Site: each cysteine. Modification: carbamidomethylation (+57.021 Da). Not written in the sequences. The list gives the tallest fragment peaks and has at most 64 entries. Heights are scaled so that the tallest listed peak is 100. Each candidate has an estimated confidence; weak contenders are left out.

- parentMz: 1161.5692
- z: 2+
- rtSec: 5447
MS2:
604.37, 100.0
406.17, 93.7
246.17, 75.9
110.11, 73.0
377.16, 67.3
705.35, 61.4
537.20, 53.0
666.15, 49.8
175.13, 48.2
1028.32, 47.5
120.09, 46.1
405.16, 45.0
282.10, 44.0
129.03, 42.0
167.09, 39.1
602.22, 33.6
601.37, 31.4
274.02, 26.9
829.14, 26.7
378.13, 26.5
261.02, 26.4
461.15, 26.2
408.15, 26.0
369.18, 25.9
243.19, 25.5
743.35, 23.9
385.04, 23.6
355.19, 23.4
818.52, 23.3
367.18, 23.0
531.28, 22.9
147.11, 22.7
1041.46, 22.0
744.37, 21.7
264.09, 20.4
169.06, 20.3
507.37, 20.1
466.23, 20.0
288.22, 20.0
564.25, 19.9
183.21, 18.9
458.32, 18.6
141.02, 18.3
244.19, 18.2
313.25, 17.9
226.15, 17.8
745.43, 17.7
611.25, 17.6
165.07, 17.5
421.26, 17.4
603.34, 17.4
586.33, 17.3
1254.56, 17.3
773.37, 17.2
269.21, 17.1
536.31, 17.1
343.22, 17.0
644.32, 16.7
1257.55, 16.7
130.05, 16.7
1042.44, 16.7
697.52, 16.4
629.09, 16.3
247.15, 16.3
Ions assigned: 147.11 is y1 +K, 507.37 is y5, 604.37 is y6 +P, 705.35 is y7 +T, 818.52 is y8 +I, 1257.55 is y12, 537.20 is b4, 666.15 is b5 +E, 129.03 is y1-18, 288.22 is y3-17, 586.33 is y6-18, 406.17 is y4 or b3, 829.14 is b6 or y15(2+), 110.11 is immonium H, 120.09 is immonium F
Rank 1: [-17.0265]-QFFMEYVHDNPIITPTTSAK
ID confidence: 90%
Modified residues: cyclisation to pyroglutamate on the N-terminus
Share of listed intensity explained: 35%
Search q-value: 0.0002
From protein: Uncharacterized protein (SPN3US_0012, G5DEA5)
Location: 59-78
Neutral mass: 2321.124 Da
Order not shown by the fragments: Q1-M4, Y6-H8, D9-I12, T16-A19

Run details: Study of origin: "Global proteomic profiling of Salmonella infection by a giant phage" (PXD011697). Origin (species): Salmonella phage SPN3US. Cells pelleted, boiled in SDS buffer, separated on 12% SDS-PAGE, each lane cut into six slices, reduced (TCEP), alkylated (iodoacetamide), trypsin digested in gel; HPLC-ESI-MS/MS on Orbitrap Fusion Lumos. Protease used: trypsin. Spectra from Orbitrap Fusion Lumos. Expect fragment mass errors of up to 0.5 m/z.